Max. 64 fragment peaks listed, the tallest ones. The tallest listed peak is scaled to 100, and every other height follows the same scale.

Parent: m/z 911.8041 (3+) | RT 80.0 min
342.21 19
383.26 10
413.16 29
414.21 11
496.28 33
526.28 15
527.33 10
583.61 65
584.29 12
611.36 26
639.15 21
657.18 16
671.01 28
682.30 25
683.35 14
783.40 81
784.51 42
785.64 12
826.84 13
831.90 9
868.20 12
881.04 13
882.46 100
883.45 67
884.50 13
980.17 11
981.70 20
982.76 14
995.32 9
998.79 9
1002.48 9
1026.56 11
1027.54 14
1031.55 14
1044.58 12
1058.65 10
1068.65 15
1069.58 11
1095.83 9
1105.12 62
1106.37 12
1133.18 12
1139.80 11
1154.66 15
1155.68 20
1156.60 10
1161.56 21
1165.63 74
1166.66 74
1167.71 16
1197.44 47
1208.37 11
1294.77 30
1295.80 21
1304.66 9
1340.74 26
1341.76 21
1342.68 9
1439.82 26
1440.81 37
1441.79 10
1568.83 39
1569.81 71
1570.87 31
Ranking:
1) [Formyl]-TLVALFTDHQWVEPSVVTADLHAR | 0.85
Monoisotopic mass: 2732.3922 Da
Precursor error: -0.6 ppm
Cleavages seen: 15 of 23
Neutral mass: 2732.390 Da
Stretches of unproven order: T1-V3, F6-Q10, H22-R24
Peaks accounted for: 882.46 is y8, 783.40 is y7, 1165.63 is y11, 883.45 is y8 M+1, 583.61 is y11^2, 784.51 is y7 M+1, 1568.83 is b13, 496.28 is y4, 1294.77 is y12, 413.16 is b4, 671.01 is b11^2, 1439.82 is b12, 1340.74 is b11, 611.36 is y5, 682.30 is y6, 1341.76 is b11 M+1, 1161.56 is y20^2, 1295.80 is y12 M+1, 981.70 is y9, 342.21 is b3, 1154.66 is b10, 526.28 is b5, 1068.65 is y10, 683.35 is y6 M+1, 982.76 is y9 M+1, 1026.56 is b9 or b18^2, 1069.58 is y10 M+1, 414.21 is b4 M+1, 383.26 is y3

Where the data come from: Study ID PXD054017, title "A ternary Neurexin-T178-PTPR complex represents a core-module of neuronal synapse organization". Species in the dataset: Mus musculus and Rattus norvegicus. Recorded for this sample: material: brain membrane fraction; treatment: affinity purification with anti-GBRA1; method: Orbitrap Elite, CID top10. For digestion, trypsin was used. Fragment masses are of low resolution, good to about 0.5 m/z.